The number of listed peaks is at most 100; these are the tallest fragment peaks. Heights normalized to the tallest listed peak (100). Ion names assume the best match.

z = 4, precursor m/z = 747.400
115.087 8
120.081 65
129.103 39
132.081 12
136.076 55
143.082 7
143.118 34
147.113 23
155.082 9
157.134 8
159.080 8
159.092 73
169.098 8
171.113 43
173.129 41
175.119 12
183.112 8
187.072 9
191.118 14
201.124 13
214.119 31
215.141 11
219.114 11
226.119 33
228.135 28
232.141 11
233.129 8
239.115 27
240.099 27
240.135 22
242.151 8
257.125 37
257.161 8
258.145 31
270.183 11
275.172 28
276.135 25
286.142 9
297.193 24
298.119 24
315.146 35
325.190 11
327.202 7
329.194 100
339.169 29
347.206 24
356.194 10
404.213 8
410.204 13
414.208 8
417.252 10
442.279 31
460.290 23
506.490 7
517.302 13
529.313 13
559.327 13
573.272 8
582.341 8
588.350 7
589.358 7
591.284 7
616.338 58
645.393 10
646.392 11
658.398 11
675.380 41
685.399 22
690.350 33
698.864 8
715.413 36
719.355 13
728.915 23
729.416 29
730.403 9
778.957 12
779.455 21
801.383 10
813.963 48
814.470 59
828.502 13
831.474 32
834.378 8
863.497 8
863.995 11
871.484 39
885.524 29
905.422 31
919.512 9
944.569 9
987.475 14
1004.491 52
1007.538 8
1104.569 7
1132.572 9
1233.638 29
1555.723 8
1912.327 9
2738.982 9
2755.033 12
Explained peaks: y1 at 147.11, y2 at 275.17, y3 at 404.21, y4 at 517.30, y5 at 645.39, y6 at 831.47, y7 at 944.57, y12²⁺ at 685.40, y13²⁺ at 728.92, y15²⁺ at 813.96, y16²⁺ at 863.50, b2 at 315.15, b5 at 719.36, b6 at 834.38, b7 at 905.42, b8 at 1004.49, y1-H2O at 129.10, y2-H2O at 257.16, y2-NH3 at 258.15, y17-NH3²⁺ at 919.51, b2-NH3 at 298.12, b4-NH3 at 573.27, b8-NH3 at 987.48, internal-GAL at 242.15, internal-VAV at 270.18, internal-DAV at 286.14, imm F at 120.08, imm W at 159.09, y13²⁺ M+1 at 729.42, y15²⁺ M+1 at 814.47, y16²⁺ M+1 at 864.00
Peptide matches:
#1 WQKFEDAVQQ(+0.98)VAVSPSGALLWKIEQK, 0.35
#2 WQKFEDAVQQVAVSPSGALLWKIEQK via the M+1 peak, 0.35
#3 WQKFEDAVQ(+0.98)QVAVSPSGALLWKIEQK, 0.25
Source protein: Tectonin beta-propeller repeat-containing protein 2 (TECPR2, O15040); Protein positions: 844-869; Taxon: Homo sapiens; Precursor neutral mass: 2985.571 Da

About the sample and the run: The sample was obtained from Homo sapiens. Enzyme used for proteolysis: trypsin. Precursor fragmentation: HCD.